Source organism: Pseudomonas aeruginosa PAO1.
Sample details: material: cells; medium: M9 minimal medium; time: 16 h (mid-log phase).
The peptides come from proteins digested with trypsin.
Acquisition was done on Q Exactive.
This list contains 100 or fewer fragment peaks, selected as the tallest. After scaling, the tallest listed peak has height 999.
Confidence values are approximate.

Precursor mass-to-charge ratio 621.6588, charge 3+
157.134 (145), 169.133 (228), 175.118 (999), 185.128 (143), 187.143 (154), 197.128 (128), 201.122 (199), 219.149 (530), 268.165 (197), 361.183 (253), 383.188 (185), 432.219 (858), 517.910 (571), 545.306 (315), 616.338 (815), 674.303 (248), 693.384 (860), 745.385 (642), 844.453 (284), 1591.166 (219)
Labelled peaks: 175.118: y1; 361.183: y3; 432.219: y4; 545.306: y5; 616.338: y6; 745.385: y7; 844.453: y8; 219.149: a2; 157.134: AL-CO internal; 169.133: VP-CO internal; 185.128: AL internal; 197.128: VP internal; 268.165: PVA internal
Top candidate: FVPVADYAGVVEALAADR
How sure: 0.90
Could also be: none found
Chemical formula: C85H131N21O26
Calculated monoisotopic mass: 1861.9574 Da
Mass error: -1.5 ppm
Explained intensity: 69%
Cleavages seen: 7 of 17
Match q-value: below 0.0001
Protein: Solute-binding protein family 3/N-terminal domain-containing protein (PA3313, Q9HYT1)
Location: 113-130
Order not shown by the fragments: F1-V10, A16-D17